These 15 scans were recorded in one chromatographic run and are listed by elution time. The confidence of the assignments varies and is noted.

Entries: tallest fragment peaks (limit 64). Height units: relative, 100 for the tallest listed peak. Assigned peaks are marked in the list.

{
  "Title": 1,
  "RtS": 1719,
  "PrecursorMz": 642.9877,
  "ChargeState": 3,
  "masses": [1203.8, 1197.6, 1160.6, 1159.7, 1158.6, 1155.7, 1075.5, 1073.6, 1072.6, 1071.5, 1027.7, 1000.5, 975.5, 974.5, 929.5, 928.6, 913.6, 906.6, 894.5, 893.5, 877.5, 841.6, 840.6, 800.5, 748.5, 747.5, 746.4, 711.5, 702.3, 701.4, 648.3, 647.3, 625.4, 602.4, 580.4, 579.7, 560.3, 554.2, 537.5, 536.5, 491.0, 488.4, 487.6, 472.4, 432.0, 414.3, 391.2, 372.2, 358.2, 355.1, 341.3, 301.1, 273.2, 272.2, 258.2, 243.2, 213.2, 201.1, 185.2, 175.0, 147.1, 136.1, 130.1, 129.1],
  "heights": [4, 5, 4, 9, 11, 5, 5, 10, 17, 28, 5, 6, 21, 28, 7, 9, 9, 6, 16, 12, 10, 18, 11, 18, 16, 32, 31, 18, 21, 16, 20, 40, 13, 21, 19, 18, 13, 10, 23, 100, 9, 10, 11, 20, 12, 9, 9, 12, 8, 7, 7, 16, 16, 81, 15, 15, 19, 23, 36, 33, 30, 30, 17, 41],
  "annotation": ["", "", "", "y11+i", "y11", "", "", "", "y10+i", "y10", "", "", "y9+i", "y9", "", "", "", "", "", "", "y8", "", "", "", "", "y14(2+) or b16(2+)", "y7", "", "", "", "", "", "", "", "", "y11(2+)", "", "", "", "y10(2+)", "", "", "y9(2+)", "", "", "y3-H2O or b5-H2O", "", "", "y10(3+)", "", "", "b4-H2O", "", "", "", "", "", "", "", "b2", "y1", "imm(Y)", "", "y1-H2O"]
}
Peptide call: SSSGLATYSPPMGAVSERK via the M+2 peak
Conf.: very high
Neutral mass: 1925.941 Da (M+2 peak)

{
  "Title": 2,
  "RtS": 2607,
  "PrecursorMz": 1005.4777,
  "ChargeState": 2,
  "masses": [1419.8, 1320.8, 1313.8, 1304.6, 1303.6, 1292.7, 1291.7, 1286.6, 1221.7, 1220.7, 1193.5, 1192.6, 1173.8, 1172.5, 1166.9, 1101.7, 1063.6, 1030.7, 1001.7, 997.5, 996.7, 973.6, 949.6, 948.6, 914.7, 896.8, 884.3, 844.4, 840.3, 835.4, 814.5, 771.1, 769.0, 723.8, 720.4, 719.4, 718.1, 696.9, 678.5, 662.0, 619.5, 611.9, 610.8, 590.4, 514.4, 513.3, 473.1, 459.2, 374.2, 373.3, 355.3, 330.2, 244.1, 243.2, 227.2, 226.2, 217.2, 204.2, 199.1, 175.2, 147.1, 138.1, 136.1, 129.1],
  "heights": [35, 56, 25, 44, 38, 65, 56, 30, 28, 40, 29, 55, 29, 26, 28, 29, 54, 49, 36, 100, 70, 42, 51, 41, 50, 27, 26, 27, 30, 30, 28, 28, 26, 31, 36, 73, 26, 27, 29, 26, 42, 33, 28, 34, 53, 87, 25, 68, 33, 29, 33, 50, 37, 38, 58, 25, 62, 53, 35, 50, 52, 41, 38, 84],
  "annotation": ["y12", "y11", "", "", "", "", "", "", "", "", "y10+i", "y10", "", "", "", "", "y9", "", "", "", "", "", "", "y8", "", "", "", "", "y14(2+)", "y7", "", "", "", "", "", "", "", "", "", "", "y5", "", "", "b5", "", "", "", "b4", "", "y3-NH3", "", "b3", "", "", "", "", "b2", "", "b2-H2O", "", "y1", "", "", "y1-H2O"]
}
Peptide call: SELEMVQEDLSETQKDK via the M+1 peak
Conf.: very high
Neutral mass: 2008.941 Da (M+1 peak)

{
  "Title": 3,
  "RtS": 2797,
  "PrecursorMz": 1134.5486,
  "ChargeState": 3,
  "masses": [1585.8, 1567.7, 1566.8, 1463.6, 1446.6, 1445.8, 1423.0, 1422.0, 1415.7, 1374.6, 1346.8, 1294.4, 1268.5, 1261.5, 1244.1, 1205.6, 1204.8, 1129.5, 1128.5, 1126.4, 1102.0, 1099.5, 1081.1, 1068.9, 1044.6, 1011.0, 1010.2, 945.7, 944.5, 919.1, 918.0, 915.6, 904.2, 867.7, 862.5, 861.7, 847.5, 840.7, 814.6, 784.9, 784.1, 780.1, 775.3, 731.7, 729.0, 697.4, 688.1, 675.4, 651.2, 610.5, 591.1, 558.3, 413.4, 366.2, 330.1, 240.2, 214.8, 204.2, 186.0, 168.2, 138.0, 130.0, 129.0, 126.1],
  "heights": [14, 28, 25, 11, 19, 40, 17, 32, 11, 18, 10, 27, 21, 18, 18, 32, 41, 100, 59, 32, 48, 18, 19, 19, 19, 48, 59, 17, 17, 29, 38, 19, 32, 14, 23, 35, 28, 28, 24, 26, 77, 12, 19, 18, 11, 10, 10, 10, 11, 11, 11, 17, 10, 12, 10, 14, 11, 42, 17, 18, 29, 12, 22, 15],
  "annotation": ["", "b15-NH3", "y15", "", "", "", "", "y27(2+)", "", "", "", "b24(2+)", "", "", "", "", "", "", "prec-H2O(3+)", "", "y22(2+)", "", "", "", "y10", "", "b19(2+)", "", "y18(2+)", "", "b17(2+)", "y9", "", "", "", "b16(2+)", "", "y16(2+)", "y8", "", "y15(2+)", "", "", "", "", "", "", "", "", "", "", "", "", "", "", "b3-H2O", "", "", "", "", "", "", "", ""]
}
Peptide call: GSLDWPEEERGSGLAHLPSSNHETPEATLAGR via the M+1 peak
Conf.: high
Neutral mass: 3400.624 Da (M+1 peak)

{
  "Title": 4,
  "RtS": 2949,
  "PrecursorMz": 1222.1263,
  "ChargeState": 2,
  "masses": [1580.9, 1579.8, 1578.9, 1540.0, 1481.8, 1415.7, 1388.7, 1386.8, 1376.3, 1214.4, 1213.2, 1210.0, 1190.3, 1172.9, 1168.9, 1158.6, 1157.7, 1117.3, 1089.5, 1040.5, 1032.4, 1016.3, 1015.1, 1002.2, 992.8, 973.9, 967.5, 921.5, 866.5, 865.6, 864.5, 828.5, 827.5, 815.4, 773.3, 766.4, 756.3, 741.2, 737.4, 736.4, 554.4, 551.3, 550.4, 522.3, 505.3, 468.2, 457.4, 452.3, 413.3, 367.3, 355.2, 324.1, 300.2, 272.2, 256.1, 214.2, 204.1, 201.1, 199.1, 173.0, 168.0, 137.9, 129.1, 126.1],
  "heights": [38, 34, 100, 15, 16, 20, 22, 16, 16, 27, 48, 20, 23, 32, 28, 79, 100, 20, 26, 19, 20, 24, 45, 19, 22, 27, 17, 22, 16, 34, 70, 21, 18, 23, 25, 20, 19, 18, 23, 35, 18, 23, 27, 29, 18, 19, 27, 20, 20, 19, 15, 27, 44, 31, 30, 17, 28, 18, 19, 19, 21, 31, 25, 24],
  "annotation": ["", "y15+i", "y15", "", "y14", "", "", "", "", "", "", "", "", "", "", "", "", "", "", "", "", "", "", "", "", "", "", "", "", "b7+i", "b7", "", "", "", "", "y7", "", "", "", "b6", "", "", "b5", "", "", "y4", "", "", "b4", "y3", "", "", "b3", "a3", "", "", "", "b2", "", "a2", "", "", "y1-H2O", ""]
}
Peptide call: SIVIHWQPPSSTTQNGQITGYK via the M+1 peak
Conf.: high
Neutral mass: 2442.238 Da (M+1 peak)

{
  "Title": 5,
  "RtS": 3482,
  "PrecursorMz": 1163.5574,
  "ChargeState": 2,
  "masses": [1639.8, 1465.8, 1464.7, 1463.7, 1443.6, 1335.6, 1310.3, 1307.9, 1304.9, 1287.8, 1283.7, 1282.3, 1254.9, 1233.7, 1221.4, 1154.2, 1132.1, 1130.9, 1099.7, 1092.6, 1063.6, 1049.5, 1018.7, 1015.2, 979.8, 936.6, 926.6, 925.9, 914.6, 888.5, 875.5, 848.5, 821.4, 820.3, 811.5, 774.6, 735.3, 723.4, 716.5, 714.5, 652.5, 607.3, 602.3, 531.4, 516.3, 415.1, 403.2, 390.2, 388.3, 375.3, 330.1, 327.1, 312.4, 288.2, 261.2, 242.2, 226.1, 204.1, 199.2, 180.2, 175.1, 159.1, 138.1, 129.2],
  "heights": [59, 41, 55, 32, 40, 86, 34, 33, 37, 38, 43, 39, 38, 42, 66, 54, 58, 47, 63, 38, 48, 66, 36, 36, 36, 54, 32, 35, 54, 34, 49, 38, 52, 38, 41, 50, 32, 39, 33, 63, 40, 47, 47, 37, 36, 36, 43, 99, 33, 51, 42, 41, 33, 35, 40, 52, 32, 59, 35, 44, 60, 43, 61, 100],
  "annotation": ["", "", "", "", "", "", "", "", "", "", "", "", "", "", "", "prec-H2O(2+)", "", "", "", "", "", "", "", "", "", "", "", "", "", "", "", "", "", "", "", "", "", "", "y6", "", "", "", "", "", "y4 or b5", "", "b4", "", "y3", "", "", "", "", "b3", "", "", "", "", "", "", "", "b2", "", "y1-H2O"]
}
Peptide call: SAEDLTDGSYDDILNAEQLKK via the M+1 peak
Conf.: moderate
Neutral mass: 2325.100 Da (M+1 peak)

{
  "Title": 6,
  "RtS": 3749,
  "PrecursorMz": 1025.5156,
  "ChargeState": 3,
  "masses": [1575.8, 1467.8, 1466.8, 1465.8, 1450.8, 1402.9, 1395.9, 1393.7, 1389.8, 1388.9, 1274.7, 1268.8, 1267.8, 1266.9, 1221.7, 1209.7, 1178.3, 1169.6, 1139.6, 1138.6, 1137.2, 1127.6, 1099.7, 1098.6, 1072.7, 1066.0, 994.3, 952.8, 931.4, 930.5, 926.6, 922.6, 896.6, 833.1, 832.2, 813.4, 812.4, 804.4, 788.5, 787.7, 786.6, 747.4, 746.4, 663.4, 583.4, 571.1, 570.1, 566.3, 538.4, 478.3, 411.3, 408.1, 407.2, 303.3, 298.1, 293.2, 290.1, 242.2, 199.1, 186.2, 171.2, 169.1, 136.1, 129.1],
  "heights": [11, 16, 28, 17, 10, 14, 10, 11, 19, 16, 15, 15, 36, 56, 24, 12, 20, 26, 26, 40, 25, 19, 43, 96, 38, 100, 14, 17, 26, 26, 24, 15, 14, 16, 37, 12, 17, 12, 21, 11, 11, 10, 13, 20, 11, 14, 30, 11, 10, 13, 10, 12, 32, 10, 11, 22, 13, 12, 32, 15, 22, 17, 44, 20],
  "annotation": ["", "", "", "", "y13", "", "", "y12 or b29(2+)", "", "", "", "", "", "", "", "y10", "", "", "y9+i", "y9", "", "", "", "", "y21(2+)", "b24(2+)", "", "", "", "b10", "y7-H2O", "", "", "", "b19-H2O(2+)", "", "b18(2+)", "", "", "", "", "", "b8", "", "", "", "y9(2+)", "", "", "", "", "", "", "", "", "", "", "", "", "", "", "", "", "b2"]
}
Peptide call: AGSRTGSEPSPPQGGGSLGPSAPPEEIWVLR via the M+1 peak
Conf.: high
Neutral mass: 3073.525 Da (M+1 peak)

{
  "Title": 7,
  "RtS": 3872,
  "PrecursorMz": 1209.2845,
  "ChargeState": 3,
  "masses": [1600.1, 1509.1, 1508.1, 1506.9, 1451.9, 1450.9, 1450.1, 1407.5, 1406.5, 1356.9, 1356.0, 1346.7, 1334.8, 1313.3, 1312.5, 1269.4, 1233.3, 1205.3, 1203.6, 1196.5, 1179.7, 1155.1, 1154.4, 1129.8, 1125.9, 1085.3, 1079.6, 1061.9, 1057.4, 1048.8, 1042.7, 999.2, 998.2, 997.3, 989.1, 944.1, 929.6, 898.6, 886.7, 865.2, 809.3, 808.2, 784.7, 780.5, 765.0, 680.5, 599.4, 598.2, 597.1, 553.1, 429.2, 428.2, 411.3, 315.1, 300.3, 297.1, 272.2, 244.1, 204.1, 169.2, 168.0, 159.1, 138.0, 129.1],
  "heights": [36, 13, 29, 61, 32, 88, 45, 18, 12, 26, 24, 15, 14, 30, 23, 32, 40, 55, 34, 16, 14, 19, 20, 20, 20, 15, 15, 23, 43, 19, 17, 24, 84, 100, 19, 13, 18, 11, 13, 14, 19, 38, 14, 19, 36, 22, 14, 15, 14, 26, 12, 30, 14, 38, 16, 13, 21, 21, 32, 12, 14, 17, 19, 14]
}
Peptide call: no reliable match
Neutral mass: 3624.832 Da

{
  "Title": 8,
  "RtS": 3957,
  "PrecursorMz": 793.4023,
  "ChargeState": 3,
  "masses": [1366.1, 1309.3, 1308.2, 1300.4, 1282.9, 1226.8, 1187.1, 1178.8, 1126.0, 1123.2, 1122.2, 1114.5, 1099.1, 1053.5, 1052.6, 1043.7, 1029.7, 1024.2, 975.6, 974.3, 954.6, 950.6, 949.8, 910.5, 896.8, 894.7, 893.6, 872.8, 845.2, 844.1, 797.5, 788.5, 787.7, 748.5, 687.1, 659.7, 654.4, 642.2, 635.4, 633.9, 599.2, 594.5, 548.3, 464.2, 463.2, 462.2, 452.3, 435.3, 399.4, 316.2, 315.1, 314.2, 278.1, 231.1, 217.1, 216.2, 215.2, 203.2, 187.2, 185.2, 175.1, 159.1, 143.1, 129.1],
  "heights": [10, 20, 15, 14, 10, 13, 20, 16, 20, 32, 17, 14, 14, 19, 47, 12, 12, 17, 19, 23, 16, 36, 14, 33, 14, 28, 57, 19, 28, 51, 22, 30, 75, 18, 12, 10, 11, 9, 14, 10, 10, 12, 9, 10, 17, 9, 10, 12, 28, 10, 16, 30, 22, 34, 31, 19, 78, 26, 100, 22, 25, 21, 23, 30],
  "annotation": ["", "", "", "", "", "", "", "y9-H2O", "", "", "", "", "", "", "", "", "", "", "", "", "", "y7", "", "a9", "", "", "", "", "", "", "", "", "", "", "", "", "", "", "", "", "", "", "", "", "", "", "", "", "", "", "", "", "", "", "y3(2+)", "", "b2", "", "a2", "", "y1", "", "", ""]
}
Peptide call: VDGTGFVVYDGAVFFNKERTR via the M+1 peak
Conf.: low
Neutral mass: 2377.185 Da (M+1 peak)

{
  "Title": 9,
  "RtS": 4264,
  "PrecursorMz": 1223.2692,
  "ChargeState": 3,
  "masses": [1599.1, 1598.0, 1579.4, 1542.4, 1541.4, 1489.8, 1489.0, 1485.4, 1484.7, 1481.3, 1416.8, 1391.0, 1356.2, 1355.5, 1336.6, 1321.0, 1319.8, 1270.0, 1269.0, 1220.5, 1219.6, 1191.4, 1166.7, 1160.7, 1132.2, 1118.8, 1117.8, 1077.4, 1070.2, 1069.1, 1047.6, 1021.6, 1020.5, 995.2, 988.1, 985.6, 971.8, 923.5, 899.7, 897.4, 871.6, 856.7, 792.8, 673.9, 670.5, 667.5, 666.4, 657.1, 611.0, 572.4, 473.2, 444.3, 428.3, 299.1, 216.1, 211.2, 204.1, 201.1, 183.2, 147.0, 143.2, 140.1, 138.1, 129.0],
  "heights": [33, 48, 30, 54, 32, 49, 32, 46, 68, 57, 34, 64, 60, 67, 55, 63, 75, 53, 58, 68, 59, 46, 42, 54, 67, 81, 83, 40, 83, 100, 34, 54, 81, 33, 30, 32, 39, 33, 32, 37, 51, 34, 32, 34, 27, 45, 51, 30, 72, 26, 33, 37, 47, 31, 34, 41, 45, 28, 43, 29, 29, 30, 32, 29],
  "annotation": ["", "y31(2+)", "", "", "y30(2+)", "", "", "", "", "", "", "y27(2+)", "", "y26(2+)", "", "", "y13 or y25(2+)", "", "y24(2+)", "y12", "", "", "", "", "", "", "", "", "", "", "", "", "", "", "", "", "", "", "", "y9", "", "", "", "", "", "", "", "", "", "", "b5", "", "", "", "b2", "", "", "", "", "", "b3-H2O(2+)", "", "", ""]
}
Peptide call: SQSGILDGEAATWSATGEESRITVPPEGPLPSSSPR via the M+1 peak
Conf.: high
Neutral mass: 3666.786 Da (M+1 peak)

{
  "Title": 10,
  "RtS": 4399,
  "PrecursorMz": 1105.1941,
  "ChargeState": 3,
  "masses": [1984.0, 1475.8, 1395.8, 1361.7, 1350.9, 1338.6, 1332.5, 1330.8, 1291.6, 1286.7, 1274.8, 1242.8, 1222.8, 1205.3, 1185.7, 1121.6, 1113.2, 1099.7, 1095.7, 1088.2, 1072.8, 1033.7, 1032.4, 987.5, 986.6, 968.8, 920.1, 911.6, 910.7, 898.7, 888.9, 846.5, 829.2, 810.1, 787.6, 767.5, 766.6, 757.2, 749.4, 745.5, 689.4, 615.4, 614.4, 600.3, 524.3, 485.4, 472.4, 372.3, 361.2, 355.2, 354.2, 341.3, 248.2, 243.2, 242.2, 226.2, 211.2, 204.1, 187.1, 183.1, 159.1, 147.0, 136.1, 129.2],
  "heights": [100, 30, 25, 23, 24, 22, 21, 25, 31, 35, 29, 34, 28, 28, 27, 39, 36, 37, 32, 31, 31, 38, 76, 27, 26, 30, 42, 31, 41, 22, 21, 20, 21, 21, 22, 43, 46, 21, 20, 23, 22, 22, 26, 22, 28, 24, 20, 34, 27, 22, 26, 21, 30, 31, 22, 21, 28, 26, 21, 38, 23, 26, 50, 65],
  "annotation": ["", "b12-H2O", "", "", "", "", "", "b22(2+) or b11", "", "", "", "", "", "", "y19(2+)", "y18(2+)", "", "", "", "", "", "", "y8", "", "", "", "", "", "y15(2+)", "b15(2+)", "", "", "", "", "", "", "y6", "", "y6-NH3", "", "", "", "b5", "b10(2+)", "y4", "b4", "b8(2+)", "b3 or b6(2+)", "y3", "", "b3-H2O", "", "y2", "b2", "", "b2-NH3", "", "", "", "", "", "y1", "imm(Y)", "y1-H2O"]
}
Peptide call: NKELEESLQQMYSTNEEQVHEIEYLTK via the M+1 peak
Conf.: high
Neutral mass: 3312.560 Da (M+1 peak)

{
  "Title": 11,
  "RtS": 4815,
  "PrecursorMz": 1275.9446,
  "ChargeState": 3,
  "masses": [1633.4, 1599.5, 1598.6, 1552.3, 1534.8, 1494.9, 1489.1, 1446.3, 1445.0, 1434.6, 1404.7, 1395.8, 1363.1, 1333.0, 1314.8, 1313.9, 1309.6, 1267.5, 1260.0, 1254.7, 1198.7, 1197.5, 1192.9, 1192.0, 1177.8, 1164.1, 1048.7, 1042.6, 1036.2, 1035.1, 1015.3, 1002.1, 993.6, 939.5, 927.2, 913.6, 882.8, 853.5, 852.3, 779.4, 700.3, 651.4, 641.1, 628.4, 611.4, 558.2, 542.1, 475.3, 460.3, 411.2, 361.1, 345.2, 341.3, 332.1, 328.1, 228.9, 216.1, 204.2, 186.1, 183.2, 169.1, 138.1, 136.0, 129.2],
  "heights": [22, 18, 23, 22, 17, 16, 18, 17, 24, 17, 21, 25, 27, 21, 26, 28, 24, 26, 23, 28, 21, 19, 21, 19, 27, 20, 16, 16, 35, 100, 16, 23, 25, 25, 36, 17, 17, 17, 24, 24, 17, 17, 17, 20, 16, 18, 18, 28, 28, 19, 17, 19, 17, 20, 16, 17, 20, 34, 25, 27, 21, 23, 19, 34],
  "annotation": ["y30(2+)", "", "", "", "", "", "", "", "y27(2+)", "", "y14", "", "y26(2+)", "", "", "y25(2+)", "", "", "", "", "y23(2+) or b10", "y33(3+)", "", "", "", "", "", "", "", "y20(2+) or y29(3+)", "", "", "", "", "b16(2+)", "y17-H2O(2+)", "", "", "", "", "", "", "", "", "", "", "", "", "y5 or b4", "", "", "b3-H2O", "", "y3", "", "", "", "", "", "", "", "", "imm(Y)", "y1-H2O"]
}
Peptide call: FSQPVYDVYVTENNVPGAYIYAVSATDRDEGANAK via the M+2 peak
Conf.: low
Neutral mass: 3824.812 Da (M+2 peak)

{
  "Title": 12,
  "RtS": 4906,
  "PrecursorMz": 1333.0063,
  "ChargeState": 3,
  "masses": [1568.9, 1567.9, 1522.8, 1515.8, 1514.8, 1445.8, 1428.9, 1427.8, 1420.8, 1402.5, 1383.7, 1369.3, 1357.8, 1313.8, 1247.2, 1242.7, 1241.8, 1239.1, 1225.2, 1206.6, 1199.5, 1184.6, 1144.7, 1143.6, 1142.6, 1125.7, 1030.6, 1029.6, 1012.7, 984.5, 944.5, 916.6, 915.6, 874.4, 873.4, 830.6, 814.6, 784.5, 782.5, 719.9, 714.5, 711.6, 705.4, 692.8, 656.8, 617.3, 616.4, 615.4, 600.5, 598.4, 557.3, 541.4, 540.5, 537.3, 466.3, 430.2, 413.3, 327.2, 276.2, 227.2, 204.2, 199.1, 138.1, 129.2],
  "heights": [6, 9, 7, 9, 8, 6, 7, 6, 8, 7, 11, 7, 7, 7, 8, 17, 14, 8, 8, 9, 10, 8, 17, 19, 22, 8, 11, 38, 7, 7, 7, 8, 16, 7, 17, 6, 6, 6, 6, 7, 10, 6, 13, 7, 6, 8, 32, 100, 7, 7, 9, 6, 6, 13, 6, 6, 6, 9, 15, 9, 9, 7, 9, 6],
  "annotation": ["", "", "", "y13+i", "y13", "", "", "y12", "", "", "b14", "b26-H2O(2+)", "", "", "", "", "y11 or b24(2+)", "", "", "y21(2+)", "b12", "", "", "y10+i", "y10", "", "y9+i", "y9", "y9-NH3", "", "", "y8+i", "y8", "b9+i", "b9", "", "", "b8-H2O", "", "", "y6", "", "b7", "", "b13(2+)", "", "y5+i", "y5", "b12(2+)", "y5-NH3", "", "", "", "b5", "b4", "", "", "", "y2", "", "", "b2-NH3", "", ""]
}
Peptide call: SQIHAPAPAPNDLATTPESVQLQDSWVLNSNVPLETR via the M+1 peak
Conf.: very low
Competing matches: SQIHAPAPAPNDLATTPESVQ(deam)LQDSWVLNSNVPLETR [very low]; SQIHAPAPAPNDLATTPESVQLQ(deam)DSWVLNSNVPLETR [very low]; SQIHAPAPAPNDLATTPESVQLQDSWVLN(deam)SNVPLETR [very low]
Neutral mass: 3995.997 Da (M+1 peak)

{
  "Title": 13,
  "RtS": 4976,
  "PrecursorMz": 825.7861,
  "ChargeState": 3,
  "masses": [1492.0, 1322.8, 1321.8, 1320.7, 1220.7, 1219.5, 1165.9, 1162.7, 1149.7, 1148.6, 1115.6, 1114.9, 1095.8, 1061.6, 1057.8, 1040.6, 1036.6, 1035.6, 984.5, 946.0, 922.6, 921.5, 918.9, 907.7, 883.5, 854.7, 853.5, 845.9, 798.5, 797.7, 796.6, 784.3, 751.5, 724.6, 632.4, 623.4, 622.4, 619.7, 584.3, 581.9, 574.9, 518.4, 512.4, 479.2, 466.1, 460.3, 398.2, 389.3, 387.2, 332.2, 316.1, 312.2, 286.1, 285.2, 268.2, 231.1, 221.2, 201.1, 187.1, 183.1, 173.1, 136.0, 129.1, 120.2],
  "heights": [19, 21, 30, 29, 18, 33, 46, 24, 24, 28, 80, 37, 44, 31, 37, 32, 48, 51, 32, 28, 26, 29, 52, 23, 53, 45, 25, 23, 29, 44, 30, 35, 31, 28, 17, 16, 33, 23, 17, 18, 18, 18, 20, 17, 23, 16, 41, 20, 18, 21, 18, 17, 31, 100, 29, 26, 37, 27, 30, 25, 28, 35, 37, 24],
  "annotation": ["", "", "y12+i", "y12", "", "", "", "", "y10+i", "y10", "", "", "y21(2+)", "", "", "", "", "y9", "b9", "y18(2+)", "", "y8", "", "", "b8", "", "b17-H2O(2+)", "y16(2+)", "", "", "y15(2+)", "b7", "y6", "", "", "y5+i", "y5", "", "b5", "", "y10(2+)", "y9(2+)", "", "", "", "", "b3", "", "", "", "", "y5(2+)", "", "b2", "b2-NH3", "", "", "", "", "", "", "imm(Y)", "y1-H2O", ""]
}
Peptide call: FHLADSLVTGITALNGIEGVYRK via the M+1 peak
Conf.: very high
Neutral mass: 2474.336 Da (M+1 peak)

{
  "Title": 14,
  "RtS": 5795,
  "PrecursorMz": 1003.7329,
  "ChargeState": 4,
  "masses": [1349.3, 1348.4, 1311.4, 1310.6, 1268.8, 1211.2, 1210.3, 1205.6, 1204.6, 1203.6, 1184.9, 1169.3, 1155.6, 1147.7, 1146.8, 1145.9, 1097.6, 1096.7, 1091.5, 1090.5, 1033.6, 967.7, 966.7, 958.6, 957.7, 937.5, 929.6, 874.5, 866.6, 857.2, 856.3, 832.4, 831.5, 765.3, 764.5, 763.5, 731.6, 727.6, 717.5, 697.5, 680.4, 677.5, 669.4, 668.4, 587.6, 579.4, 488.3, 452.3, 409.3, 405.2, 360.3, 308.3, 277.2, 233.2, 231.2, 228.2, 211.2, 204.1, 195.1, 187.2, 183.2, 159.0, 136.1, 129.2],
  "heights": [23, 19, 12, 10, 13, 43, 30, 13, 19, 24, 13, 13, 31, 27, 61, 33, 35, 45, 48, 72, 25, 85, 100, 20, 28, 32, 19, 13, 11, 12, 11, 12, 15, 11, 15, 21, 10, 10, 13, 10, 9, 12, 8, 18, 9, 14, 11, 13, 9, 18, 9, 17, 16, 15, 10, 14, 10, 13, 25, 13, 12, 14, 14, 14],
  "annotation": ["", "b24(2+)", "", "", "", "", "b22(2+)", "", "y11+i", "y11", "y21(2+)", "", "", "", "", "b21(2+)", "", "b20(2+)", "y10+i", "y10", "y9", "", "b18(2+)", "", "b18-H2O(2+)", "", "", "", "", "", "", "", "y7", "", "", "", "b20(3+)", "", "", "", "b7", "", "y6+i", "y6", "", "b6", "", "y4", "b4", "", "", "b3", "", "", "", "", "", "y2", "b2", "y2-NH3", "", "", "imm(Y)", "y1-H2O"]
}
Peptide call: GHITGLTGVMEFREDSSNPYVQFEILGTTYSETFGK via the M+1 peak
Conf.: moderate
Neutral mass: 4010.902 Da (M+1 peak)

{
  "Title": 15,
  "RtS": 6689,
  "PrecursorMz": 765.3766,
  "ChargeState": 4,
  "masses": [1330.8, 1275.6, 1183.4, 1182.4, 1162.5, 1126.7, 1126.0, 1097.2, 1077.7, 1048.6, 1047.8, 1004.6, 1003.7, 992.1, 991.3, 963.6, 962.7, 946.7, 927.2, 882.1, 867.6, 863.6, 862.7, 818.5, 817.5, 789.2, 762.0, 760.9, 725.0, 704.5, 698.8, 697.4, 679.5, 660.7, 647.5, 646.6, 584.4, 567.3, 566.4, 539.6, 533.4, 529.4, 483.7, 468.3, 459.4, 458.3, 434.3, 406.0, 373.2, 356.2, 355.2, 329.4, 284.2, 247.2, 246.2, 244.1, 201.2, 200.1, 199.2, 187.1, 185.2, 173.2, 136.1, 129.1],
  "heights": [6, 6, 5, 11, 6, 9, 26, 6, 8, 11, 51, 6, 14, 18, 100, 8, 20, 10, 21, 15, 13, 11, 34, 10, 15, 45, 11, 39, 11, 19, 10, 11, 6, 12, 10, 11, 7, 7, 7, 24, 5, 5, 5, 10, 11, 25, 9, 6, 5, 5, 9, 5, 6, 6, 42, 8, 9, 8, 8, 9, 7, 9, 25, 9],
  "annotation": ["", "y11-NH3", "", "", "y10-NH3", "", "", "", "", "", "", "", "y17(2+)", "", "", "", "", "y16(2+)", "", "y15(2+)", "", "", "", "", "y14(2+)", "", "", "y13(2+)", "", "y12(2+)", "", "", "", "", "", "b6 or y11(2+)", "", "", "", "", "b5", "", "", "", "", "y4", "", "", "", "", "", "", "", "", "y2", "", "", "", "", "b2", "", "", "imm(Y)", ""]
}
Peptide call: VSAQFLELYNEEILDLFDSTRDPDAR via the M+2 peak
Conf.: moderate
Competing matches: VSAQFLELYN(deam)EEILDLFDSTRDPDAR via the M+1 peak [very low]; VSAQ(deam)FLELYNEEILDLFDSTRDPDAR via the M+1 peak [very low]
Neutral mass: 3057.477 Da (M+2 peak)

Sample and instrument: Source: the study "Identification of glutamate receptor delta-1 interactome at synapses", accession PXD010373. The material is from Mus musculus. Synaptic membranes from P15 brains; IP with anti-GluD1 or rabbit IgG cross-linked to protein G magnetic beads; on-bead trypsin/LysC digestion, C18 StageTip; nanoLC C18 50 cm, 100 min gradient; Orbitrap Fusion, HCD, ion trap MS/MS. Conditions of this sample: strain: Swiss; material: brain synaptic membrane fraction; time: postnatal day 15; extract: immunoprecipitation, on-bead tryptic digest. Protein cleavage by trypsin. Instrument and fragmentation method: Orbitrap Fusion Lumos, HCD. Fragment m/z values are accurate only to about 0.5.